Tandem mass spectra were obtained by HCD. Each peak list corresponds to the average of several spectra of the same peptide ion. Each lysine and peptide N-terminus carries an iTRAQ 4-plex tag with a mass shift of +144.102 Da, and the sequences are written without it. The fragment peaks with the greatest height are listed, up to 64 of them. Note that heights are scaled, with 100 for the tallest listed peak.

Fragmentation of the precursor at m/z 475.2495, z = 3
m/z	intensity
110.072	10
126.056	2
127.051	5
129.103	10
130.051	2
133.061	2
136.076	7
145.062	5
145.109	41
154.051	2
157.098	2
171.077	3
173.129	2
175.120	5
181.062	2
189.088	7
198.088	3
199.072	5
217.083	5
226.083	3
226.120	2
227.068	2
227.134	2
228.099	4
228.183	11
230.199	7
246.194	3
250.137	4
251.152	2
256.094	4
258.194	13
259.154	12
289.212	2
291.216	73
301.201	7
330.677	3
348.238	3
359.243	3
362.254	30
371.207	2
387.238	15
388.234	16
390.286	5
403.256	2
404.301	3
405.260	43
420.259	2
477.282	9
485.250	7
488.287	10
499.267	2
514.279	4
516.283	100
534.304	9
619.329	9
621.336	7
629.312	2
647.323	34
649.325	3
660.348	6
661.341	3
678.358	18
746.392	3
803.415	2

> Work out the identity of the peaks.
ion	m/z
y1 +K	291.22
y2 +N	405.26
y3 +E	534.30
y4 +S	621.34
y5 +G	678.36
b1 +L	258.19
b2 +E	387.24
b3 +E	516.28
b4 +M	647.32
b5 +V	746.39
b6 +G	803.42
y2-17	388.23
y5-18	660.35
y5-18(2+)	330.68
b4-18	629.31
a1	230.20
a2	359.24
a3	488.29
a4	619.33
int(GS-18)	127.05
int(VG-28)	129.10
int(GS)	145.06
int(VG)	157.10
int(SE-28)	189.09
int(SE-18)	199.07
int(SE)	217.08
cleaved tag	145.11
y5-18 M+1	661.34

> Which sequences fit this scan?
LEEMVGSENK 0.99

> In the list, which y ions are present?
y1, y2, y3, y4 and y5.

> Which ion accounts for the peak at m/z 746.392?
The peak at m/z 746.392 belongs to b5, i.e. the first 5 residues (LEEMV), charge 1+.

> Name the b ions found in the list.
b1, b2, b3, b4, b5 and b6.